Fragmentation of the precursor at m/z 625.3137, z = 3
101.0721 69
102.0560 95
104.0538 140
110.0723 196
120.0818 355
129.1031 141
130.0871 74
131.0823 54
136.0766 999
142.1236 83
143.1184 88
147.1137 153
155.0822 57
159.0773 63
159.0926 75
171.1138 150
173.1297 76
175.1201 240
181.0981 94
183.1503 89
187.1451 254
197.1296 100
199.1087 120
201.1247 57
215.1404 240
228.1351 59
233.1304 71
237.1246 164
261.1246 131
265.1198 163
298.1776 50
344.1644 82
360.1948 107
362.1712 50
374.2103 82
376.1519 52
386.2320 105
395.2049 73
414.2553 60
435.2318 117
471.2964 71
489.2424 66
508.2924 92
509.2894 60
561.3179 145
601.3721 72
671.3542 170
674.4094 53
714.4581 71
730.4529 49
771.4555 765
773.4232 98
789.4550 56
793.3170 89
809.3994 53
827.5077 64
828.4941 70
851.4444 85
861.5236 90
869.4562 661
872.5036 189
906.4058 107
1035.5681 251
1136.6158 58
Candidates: {"GTMQDPYLVPTYIGYR": 0.99}
Chemical formula: C86H128N20O25S; Theoretical neutral mass: 1872.9080 Da; Mass error: +6.0 ppm; Intensity explained: 37%; Backbone bonds with an ion: 8 of 15; Protein's organism: Candida albicans; Order taken from the database: G1-T2, M3-Y7, P10-T11, G14-Y15
Annotation: {"y1+": 175.1201, "y3+": 395.2049, "y4+": 508.2924, "y5+": 671.3542, "y7+": 869.4562, "y7++": 435.2318, "b2+": 159.0773, "b7+": 793.3170, "b8+": 906.4058, "y7-H2O+": 851.4444, "a2+": 131.0823, "int(VPT)": 298.1776, "int(PTY-H2O)": 344.1644, "int(PTY)": 362.1712, "int(PYL)": 374.2103, "int(DPY)": 376.1519, "imm(Q)": 101.0721, "imm(M)": 104.0538, "imm(Y)": 136.0766}

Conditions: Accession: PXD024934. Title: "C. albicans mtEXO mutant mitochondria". Biological source: Candida albicans. Recorded for this sample: material: isolated mitochondria; extract: FASP trypsin digest. The protease used was trypsin. MS instrument: LTQ Orbitrap Elite | fragmentation: HCD.